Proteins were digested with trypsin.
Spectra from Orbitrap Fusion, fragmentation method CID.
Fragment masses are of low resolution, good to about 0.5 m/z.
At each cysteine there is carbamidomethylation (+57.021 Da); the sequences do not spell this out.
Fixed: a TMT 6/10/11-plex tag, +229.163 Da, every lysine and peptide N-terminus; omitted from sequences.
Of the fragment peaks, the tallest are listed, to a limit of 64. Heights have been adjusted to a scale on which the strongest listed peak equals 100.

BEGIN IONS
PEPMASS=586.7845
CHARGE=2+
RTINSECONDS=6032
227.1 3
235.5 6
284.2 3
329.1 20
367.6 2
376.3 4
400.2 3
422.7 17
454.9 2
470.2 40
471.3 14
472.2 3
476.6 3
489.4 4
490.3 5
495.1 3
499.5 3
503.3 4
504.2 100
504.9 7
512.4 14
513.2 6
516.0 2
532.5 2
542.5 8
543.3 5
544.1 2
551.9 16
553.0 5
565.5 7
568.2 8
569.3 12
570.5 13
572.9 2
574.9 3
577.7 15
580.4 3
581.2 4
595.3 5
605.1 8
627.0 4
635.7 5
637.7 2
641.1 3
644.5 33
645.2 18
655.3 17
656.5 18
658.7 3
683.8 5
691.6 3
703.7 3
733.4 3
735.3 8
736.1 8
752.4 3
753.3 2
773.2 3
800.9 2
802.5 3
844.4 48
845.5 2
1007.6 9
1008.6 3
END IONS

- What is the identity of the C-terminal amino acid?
  Phenylalanine (F).

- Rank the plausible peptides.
  NCTPAAYF
Confidence: firm, 98%

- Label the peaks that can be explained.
  329.1 y2; 400.2 y3; 504.2 b2; 568.2 y5; 577.7 precursor-18^2; 844.4 b6; 845.5 b6 M+1; 1007.6 b7; 1008.6 b7 M+1

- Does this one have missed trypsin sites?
  No missed cleavages.

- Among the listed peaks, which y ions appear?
  y2, y3 and y5.

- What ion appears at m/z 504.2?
  m/z 504.2 = b2; the first 2 residues (NC), charge 1+.

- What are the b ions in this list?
  b2, b6 and b7.